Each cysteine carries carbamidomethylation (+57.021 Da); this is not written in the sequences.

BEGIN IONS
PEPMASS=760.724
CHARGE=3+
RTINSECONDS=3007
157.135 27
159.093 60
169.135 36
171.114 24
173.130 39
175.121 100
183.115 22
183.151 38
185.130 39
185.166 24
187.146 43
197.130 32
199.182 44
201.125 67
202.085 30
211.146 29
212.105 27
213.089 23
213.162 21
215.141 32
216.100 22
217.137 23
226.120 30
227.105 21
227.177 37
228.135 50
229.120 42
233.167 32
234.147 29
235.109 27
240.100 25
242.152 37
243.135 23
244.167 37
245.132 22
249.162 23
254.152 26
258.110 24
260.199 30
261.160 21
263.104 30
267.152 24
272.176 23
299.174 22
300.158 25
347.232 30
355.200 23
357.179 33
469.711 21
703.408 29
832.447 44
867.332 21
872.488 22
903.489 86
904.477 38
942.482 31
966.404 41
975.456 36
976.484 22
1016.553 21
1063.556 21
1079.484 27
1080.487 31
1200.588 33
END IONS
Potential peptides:
- AM[Oxidation]DFDRDVLNALAEVEQLSK (90%)
Molecular formula: C97H158N26O35S | Monoisotopic mass: 2279.1104 Da | Explained intensity: 17% | Cleavages seen: 9 of 19 | Species: Rattus norvegicus | Stretches of unproven order: A1-D7, N10-A11, V15-Q17, S19-K20
What each peak is:
234.147: y2
347.232: y3
703.408: y6
832.447: y7
903.489: y8
1016.553: y9
867.332: b7
966.404: b8
1079.484: b9
1080.487: b9 13C

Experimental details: Species listed for the study: Rattus norvegicus and Cavia porcellus. Experimental condition: run type: fraction series; material: cochlea (whole tissue); health: healthy; extract: SDS-PAGE in-gel trypsin digest; fraction: gel slice 2. The digesting enzyme was trypsin. Note that the data were acquired on Q Exactive with HCD fragmentation.